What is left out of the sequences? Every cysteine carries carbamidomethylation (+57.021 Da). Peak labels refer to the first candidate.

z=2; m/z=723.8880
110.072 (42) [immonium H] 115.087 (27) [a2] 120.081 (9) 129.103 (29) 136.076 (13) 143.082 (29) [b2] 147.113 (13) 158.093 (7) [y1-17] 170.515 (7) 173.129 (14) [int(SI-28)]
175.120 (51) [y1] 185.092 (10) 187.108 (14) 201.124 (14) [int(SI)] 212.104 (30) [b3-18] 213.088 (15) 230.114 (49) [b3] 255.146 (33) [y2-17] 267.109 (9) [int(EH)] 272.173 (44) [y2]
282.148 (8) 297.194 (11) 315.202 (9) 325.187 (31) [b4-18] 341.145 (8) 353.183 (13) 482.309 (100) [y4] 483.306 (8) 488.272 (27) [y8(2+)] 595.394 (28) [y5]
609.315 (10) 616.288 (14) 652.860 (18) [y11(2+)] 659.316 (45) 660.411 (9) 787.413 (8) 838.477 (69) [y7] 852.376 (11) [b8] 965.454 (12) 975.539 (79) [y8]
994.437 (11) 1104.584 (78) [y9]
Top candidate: AASIEHDQLPLPR
Confidence in the match: confident, 99%
Modifications: none
Elemental formula: C63H103N19O20
Monoisotopic mass: 1445.7627 Da
Intensity explained: 74%
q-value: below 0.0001
From protein: 6,7-dimethyl-8-ribityllumazine synthase (ribH, A1B2B0)
Precursor neutral mass: 1445.761 Da
Residues whose order the peaks leave open: D7-Q8, P10-L11

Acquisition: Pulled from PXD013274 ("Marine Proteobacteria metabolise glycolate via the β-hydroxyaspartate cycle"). Sample organism: Paracoccus denitrificans PD1222. The sample: strain: PD1222; material: cells; time: mid-exponential phase; extract: SDS lysate, tryptic peptides (SP3). The digestion used trypsin. Instrument | Q Exactive.